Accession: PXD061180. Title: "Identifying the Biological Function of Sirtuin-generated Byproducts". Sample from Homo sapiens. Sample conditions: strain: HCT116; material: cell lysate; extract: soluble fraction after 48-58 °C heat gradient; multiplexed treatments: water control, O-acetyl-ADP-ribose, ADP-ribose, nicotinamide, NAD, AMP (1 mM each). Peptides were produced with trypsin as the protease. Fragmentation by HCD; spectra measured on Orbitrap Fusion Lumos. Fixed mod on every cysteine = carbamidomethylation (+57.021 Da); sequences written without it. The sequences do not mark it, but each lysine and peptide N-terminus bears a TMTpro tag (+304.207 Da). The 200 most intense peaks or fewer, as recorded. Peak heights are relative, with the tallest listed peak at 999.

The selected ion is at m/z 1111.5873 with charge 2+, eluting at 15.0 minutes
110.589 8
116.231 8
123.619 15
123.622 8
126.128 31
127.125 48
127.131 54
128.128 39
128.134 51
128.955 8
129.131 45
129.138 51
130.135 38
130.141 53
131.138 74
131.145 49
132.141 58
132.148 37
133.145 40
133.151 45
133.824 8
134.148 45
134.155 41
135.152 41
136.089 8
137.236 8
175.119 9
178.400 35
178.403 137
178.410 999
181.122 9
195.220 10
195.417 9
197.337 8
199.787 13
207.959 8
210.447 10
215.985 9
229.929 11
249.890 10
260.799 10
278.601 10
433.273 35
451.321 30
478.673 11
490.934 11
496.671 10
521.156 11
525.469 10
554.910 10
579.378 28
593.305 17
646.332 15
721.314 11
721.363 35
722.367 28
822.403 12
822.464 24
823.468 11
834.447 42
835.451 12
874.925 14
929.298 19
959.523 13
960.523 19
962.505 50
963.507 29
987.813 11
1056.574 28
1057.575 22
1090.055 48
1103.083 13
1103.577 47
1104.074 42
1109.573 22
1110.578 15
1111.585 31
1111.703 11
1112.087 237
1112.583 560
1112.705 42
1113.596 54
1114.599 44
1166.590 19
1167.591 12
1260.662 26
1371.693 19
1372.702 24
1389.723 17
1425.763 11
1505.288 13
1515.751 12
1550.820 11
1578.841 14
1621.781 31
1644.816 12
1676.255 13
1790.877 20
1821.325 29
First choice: QCQIQFGPHNEQK
Confidence: 0.99
Modified residues: only the fixed ones
Bond coverage: 11 of 12
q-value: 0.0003
Source protein: Talin-1 (TLN1, Q9Y490)
Residues: 242-254
Matched peaks: reporter ion (126.128) | reporter ion (127.125) | reporter ion (127.131) | reporter ion (128.128) | reporter ion (128.134) | reporter ion (129.131) | reporter ion (129.138) | reporter ion (130.135) | reporter ion (130.141) | reporter ion (131.138) | reporter ion (131.145) | reporter ion (132.141) | reporter ion (132.148) | reporter ion (133.145) | reporter ion (133.151) | reporter ion (134.148) | reporter ion (134.155) | reporter ion (135.152) | b1 (433.273) | y1 (451.321) | y2 (579.378) | b2 (593.305) | b3 (721.363) | b3 13C (722.367) | b11(2+) (822.403) | y4 (822.464) | y4 13C (823.468) | b4 (834.447) | b4 13C (835.451) | y5 (959.523) | b5 (962.505) | b5 13C (963.507) | y6 (1056.574) | y6 13C (1057.575) | b6 (1109.573) | b6 13C (1110.578) | parent(2+) (1111.585) | b7 (1166.590) | b7 13C (1167.591) | y8 (1260.662) | y9-NH3 (1371.693) | y9-NH3 13C (1372.702)